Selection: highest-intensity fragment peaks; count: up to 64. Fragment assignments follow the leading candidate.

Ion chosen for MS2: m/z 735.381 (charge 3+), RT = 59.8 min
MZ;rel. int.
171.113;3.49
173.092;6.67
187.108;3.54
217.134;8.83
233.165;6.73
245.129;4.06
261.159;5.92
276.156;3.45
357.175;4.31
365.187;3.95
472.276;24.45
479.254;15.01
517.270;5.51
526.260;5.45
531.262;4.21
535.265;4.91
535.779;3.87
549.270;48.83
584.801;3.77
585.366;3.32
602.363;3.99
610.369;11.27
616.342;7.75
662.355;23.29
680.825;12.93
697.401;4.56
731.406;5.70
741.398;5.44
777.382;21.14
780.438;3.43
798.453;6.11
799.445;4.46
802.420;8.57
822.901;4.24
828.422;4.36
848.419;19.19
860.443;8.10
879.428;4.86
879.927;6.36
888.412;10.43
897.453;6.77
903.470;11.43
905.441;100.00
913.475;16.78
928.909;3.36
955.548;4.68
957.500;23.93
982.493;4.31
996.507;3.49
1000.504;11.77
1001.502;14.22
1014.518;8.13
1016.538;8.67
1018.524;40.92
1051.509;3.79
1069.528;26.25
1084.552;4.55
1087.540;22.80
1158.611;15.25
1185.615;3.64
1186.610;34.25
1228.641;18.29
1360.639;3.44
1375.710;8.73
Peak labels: {"y3+": 365.19, "y5+": 549.27, "y6+": 662.36, "y7+": 777.38, "y8+": 848.42, "y9+": 905.44, "y10+": 1018.52, "b2+": 173.09, "b6+": 610.37, "b7+": 697.40, "b8+": 798.45, "b9+": 913.48, "b10+": 1000.50, "b11+": 1087.54, "b12+": 1186.61, "y5-H2O+": 531.26, "y9-NH3+": 888.41, "y10-NH3+": 1001.50, "b8-H2O+": 780.44, "b10-H2O+": 982.49, "b11-H2O+": 1069.53, "b11-H2O++": 535.27, "b12-H2O++": 584.80, "a12+": 1158.61, "int(LG)": 171.11, "int(SV)": 187.11, "int(LGAD)": 357.18}
ID: ATPRLASTN[+0.9840]SSVLGADLPSSMK
Posterior probability: 99%
Also possible: none found
Modified residues: deamidation on N9
Monoisotopic mass: 2203.1154 Da
Bond coverage: 14 of 21
Protein: Treacle protein (TCOF1, Q13428)
Residues: 101-122
Stretches of unproven order: A1-T2, P3-A6, P18-S19, S20-K22

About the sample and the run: The sample originates from Homo sapiens. The peptides result from digestion with trypsin. Tandem mass spectra were obtained by HCD.